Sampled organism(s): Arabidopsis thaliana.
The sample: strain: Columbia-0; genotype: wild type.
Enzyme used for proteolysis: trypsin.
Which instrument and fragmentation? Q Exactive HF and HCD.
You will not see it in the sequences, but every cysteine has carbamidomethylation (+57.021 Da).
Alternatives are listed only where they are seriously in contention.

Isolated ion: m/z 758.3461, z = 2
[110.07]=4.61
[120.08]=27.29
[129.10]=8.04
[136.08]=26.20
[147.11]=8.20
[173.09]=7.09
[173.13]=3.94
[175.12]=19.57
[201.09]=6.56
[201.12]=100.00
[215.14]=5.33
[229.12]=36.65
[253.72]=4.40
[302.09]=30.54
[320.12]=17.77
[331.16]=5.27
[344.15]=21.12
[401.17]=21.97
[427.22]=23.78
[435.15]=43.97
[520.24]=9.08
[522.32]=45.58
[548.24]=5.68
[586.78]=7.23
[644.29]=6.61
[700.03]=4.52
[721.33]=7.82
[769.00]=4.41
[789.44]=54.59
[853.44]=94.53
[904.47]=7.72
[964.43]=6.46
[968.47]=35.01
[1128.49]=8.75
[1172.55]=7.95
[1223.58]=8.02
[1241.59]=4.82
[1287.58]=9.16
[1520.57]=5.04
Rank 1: DIDGFDPSM(+15.99)PHIR
ID confidence: 0.99
Alternatives: none found
Chemical formula: C65H98N18O22S
Precursor error: -3.1 ppm
Share of listed intensity explained: 80%
Backbone bonds with an ion: 7 of 12
Annotation: y1 at 175.12 | y4 at 522.32 | y7 at 853.44 | y7++ at 427.22 | y8 at 968.47 | y10 at 1172.55 | y10++ at 586.78 | y11 at 1287.58 | y11++ at 644.29 | b2 at 229.12 | b3 at 344.15 | b4 at 401.17 | b5 at 548.24 | y7-CH4SO at 789.44 | y8-CH4SO at 904.47 | y11-CH4SO at 1223.58 | a2 at 201.12 | a5 at 520.24 | internal-DGF at 320.12 | internal-DGFD at 435.15 | imm(H) at 110.07 | imm(F) at 120.08